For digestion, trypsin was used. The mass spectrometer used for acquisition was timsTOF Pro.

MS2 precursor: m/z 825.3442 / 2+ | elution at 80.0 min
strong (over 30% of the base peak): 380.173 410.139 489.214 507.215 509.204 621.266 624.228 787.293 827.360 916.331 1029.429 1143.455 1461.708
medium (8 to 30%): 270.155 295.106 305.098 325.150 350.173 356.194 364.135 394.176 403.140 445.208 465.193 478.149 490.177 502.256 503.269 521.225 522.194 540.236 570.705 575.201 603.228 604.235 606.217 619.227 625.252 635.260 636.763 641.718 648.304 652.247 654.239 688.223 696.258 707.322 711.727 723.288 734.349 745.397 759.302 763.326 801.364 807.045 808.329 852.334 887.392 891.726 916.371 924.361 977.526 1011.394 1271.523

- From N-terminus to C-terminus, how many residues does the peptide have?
  13 residues in total.

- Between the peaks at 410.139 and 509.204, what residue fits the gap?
  Gap of 99.065 observed, consistent with residue mass 99.068 for valine (V).

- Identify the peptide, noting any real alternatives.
  - DFM[Oxidation]VDYELNQC[Carbamidomethyl]SI, firm, 99%

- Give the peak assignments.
  410.139	b3
787.293	b6
1143.455	b9
507.215	y4
509.204	b4
624.228	b5
621.266	y5
916.331	b7
489.214	y4-H2O
1029.429	b8
759.302	a6
356.194	internal LNQ
604.235	y5-NH3
606.217	b5-H2O
734.349	y6
521.225	internal DYEL
1271.523	b10
852.334	b7-CH4SO
1011.394	b8-H2O
445.208	b4-CH4SO
394.176	internal FM[Oxidation]V
403.140	internal NQC[Carbamidomethyl]

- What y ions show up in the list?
  y4, y5 and y6.

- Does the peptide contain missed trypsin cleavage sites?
  The peptide contains none.